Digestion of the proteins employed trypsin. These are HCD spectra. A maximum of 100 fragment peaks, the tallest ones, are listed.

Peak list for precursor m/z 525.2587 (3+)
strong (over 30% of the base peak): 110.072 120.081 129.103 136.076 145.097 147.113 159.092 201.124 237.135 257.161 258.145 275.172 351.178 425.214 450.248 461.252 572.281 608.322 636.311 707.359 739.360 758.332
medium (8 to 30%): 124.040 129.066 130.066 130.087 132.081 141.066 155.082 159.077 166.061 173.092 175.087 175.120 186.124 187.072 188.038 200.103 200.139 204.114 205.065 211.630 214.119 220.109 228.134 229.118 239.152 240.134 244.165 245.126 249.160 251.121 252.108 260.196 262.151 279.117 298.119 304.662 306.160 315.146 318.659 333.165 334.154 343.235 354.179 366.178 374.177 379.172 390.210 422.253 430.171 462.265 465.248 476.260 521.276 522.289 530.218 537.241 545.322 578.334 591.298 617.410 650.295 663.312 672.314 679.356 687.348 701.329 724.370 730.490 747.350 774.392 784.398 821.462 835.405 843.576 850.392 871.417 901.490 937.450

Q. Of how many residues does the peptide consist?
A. 13 residues.

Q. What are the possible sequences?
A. VHNVADAQMFWQK - almost certain

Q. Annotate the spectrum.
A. 147.113: y1, 275.172: y2, 461.252: y3, 608.322: y4, 304.662: y4(2+), 739.360: y5, 237.135: b2, 351.178: b3, 450.248: b4, 636.311: b6, 318.659: b6(2+), 354.179: b7(2+), 835.405: b8, 650.295: b11(2+), 129.103: y1-18, 130.087: y1-17, 257.161: y2-18, 258.145: y2-17, 591.298: y4-17, 850.392: y6-17, 333.165: b3-18, 334.154: b3-17, 422.253: a4, 159.077: int AD-28, 186.124: int NV-28, 187.072: int AD, 200.103: int AQ, 214.119: int NV, 251.121: int MF-28, 252.108: int HN, 279.117: int MF, 315.146: int WQ, 110.072: Imm-H, 120.081: Imm-F, 159.092: Imm-W

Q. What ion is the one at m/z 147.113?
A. For m/z 147.113, the assignment is y1: the last residue (K), charge 1+.

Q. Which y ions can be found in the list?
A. y1, y2, y3, y4 and y5.

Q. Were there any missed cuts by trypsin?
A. None.